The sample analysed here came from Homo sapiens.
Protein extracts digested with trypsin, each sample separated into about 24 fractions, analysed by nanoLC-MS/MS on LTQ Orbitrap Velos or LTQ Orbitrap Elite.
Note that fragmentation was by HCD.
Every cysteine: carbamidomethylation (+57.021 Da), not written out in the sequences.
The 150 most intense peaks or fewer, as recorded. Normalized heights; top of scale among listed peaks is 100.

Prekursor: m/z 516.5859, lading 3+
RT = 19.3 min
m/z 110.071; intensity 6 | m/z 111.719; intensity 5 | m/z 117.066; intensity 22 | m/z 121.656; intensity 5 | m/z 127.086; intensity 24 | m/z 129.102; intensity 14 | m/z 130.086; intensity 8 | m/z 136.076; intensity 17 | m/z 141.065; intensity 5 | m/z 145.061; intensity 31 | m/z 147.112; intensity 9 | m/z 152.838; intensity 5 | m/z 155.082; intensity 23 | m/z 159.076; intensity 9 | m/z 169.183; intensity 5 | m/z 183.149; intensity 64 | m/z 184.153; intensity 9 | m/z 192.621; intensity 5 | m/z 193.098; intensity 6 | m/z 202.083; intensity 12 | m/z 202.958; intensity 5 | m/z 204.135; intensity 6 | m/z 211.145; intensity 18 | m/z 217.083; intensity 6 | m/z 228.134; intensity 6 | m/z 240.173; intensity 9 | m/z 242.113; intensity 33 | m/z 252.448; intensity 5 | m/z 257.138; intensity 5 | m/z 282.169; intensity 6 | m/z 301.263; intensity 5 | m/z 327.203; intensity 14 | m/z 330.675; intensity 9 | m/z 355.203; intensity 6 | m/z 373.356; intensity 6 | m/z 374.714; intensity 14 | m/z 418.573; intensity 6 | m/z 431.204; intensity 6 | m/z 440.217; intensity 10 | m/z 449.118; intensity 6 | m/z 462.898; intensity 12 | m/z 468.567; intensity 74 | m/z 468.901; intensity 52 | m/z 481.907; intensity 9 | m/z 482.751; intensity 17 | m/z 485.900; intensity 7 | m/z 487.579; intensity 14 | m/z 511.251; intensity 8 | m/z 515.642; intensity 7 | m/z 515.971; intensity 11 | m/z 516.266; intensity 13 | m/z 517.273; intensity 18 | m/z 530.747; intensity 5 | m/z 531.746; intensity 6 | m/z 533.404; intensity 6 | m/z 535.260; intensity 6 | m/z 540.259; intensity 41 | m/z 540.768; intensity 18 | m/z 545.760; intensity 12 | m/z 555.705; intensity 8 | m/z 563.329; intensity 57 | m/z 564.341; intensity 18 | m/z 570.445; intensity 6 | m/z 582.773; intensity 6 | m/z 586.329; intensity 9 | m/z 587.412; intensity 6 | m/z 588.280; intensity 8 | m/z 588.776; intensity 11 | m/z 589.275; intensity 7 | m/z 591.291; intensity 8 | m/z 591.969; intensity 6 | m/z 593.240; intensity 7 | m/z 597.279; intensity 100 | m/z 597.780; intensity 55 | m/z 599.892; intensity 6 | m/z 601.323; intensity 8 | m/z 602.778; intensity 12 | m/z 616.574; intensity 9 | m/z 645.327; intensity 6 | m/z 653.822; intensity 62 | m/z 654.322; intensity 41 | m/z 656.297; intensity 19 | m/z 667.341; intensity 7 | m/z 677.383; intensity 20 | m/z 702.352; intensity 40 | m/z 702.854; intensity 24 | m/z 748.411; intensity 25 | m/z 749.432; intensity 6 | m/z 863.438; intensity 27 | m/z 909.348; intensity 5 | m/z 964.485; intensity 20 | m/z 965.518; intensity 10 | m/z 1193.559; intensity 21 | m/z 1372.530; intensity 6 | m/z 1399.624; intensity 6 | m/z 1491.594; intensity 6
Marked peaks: y1 = 147.112 | y4 = 563.329 | y4^2+ = 282.169 | y5 = 677.383 | y6 = 748.411 | y6^2+ = 374.714 | y7 = 863.438 | y8 = 964.485 | y8^2+ = 482.751 | y9^2+ = 540.259 | y10 = 1193.559 | y10^2+ = 597.279 | y11^2+ = 653.822 | y12^2+ = 702.352 | y12^3+ = 468.567 | y13^3+ = 487.579 | b2 = 145.061 | b3 = 242.113 | b4 = 355.203 | y1-H2O = 129.102 | y1-NH3 = 130.086 | y5-NH3^2+ = 330.675 | y9-NH3^2+ = 531.746 | y10-H2O^2+ = 588.280 | y10-NH3^2+ = 588.776 | a2 = 117.066 | a4 = 327.203 | internal GP-CO = 127.086 | internal GP = 155.082 | internal PI-CO = 183.149 | internal PI = 211.145 | internal DT = 217.083 | internal IN = 228.134 | internal PIND = 440.217 | Y immonium = 136.076 | internal PI-CO 13C = 184.153 | y12^3+ 13C = 468.901 | y10-NH3^2+ 13C = 589.275 | y10^2+ 13C = 597.780 | y11^2+ 13C = 654.322 | y12^2+ 13C = 702.854
Proposed peptide: SGPINDTDANPRYK
Estimated confidence: confident
Elemental formula: C65H102N20O24
Calculated monoisotopic mass: 1546.7376 Da
Error: -1.1 ppm
Intensity explained: 71%
Protein's organism: Homo sapiens
Measured neutral mass: 1546.736 Da
Order not shown by the fragments: P11-Y13